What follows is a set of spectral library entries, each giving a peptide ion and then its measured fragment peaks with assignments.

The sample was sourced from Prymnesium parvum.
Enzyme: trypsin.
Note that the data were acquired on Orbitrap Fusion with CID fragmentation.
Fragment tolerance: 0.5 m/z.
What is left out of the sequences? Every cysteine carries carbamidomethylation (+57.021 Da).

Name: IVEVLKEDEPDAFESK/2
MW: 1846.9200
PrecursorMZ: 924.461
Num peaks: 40
441.4 26 b4
510.2 25 y4
581.4 50 y5
614.3 22
620.3 18
665.2 39
775.4 23 y7-18
778.3 17
785.8 21
786.3 20
793.5 86 y7
794.3 19 y7 iso1
818.4 18 y14^2
822.4 20
825.3 21
848.6 20
888.8 25
906.4 100
907.0 26
907.4 30
908.3 16
912.7 17
915.8 62 precursor-18^2
1026.6 38
1037.6 38 y9
1055.6 47 b9
1061.6 17
1148.5 16 y10-18
1166.5 100 y10
1167.5 30 y10 iso1
1184.6 54
1221.8 18
1232.4 17
1267.8 26 b11
1294.4 38
1294.7 38 y11
1295.6 25 y11 iso1
1407.6 54 y12
1614.7 18 b14
1615.8 17 b14 iso1
Est. probability: 99%

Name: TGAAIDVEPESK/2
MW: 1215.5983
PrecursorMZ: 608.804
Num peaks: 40
221.1 8
222.1 9
230.1 19 b3
274.2 10
301.2 38 b4
369.2 12
370.2 7
373.1 7
386.0 17
386.5 8
414.2 40 b5
429.1 7
456.2 10
457.2 11
460.3 44 y4
511.2 7 b6-18
515.1 10
529.3 15 b6
556.3 10
557.3 19
580.3 7
589.3 35 y5
590.3 17 y5 iso1
590.7 15
591.3 30
599.2 26
599.8 70 precursor-18^2
600.3 8
602.5 9
628.3 15 b7
685.4 12
688.4 19 y6
732.5 19
742.4 14
757.4 24 b8
803.4 100 y7
829.6 13
916.5 36 y8
942.4 11
987.6 31 y9
Est. probability: 99%

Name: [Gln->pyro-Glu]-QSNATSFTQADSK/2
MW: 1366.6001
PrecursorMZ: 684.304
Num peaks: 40
234.2 7 y2
295.1 6 b3-18
313.1 12 b3
369.2 12
384.2 10 b4
397.2 6
401.3 16
420.2 12 y4
485.2 13 b5
526.7 26
536.2 11
538.2 12
539.4 7
540.3 8
548.4 8 y5
554.3 6 b6-18
556.2 6
620.3 6
624.3 6
631.2 7
634.0 7
636.5 8
644.0 7
647.8 7
649.3 23 y6
657.3 7
662.7 7
665.8 13
666.3 36
666.8 28
667.4 9
672.0 8
675.1 100 precursor-18^2
701.2 6 b7-18
796.4 12 y7
820.1 6
828.4 7
883.4 30 y8
911.7 9
984.4 16 y9
Est. probability: 99%

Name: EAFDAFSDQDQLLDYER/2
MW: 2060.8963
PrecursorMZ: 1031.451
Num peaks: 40
334.4 20
399.1 16
467.2 70 y3
516.3 21 b5-18
581.9 14
582.3 75 y4
695.3 90 y5
750.3 24 b7-18
761.1 18
767.8 31
808.5 28 y6
870.5 21
877.1 22
895.2 17
911.8 24
936.6 22 y7
946.0 55
946.5 23
964.6 16
981.9 17
1008.7 16
1011.4 17 b9
1013.0 20
1022.2 24
1051.4 14
1051.8 18 y8
1139.3 23
1179.7 25 y9
1254.5 14 b11
1294.9 18
1349.5 33 b12-18
1367.7 40 b12
1381.7 100 y11
1462.5 32
1480.6 25 b13
1492.7 18
1493.9 17
1528.7 84 y12
1595.9 17 b14
1599.4 16
Est. probability: 99%